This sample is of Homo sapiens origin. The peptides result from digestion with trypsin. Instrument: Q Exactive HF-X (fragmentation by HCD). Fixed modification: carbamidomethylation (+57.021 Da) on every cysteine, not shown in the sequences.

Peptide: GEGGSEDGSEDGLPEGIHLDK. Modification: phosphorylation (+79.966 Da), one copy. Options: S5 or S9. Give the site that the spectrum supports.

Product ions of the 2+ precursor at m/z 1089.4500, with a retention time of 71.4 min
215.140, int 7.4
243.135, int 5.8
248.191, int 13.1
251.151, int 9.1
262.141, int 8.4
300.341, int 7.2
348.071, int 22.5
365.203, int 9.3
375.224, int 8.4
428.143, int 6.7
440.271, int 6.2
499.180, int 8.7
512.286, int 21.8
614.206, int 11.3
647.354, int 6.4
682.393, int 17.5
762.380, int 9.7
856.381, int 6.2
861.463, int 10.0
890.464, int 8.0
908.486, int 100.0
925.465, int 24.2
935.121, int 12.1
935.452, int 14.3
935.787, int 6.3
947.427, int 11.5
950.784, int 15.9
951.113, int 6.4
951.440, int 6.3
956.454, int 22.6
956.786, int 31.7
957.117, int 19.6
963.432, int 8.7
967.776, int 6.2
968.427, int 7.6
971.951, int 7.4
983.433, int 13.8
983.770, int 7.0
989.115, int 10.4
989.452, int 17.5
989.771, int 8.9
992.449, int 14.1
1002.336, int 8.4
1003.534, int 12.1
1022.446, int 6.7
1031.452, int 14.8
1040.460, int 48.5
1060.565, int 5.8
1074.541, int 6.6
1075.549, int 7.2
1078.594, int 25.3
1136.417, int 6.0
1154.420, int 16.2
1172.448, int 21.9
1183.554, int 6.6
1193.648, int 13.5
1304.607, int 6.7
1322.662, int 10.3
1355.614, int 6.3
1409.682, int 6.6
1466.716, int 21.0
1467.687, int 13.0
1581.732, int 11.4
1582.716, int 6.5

It sits on S5: GEGGS(+79.97)EDGSEDGLPEGIHLDK. The evidence from y13 at 1409.682, y14 at 1466.716 and y15 at 1581.732 fits S5 and not S9.

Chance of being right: 99%
Marked peaks:
908.49: y8
1040.46: prec-H3PO4++
1078.59: y10
1172.45: b13-H3PO4
512.29: y4
1466.72: y14
682.39: y6
947.43: y19-H3PO4++
1581.73: y15
614.21: b7-H3PO4
1322.66: y12
251.15: int. IH
499.18: b6-H3PO4
375.22: y3
262.14: y2
1002.34: b11-H3PO4
1409.68: y13
647.35: int. PEGIHL